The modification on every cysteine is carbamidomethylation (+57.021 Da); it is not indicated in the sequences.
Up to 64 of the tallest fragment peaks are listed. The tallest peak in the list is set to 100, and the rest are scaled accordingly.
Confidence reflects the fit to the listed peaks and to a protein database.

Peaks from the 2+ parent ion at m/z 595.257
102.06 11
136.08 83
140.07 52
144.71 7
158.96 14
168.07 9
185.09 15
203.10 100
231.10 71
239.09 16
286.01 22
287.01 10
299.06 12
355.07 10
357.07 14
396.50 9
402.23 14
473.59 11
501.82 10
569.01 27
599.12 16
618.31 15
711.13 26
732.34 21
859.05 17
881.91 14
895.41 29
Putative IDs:
* TEYNSEM[Oxidation]TAK [low]
Neutral mass: 1188.499 Da
Labelled peaks: imm. E at 102.06, imm. Y at 136.08, a2 at 203.10, b2 at 231.10, y6-CH4SO at 618.31

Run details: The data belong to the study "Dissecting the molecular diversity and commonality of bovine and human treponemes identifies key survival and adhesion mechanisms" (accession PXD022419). Experimental condition: organism: Treponema pedis; material: cell pellet. enzyme=trypsin. The data come from Q Exactive.